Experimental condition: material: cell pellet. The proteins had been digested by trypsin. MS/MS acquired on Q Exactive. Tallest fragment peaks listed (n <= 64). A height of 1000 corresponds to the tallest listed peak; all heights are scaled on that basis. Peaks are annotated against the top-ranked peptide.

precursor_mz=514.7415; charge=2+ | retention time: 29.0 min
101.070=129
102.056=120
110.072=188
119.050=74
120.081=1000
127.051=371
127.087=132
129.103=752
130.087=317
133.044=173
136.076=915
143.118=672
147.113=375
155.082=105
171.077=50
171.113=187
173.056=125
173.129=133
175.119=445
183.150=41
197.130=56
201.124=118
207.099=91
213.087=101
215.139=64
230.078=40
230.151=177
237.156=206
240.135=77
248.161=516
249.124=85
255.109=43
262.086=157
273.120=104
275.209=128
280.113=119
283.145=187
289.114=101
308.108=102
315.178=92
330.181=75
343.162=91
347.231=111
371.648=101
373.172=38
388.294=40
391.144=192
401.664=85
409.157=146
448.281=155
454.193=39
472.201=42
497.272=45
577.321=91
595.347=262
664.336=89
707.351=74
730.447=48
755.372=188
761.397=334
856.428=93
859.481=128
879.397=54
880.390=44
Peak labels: {"y1 +K": 147.11, "y2 +T": 248.16, "y3 +V": 347.23, "y4 +T": 448.28, "y5 +F": 595.35, "y6 +C[Carbamidomethyl]": 755.37, "y7 +T": 856.43, "b2 +GD": 173.06, "y1-H2O": 129.10, "y1-NH3": 130.09, "y2-H2O": 230.15, "TC[Carbamidomethyl]F-H2O internal": 391.14, "TC[Carbamidomethyl]F internal": 409.16, "immonium F": 120.08, "immonium C(cam)": 133.04}
ID: GDTC[Carbamidomethyl]FTVTK (very high)
Modified residues: carbamidomethylation on C4
Calculated monoisotopic mass: 1027.4644 Da
Mass error: +3.9 ppm
Intensity explained: 40%
Backbone bonds with an ion: 7 of 8
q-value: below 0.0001
From protein: Fluoroacetyl-CoA-specific thioesterase-like domain-containing protein (HMPREF9195_01509, A0AA87NPW9)
Position in protein: 7-15
Order not shown by the fragments: G1-D2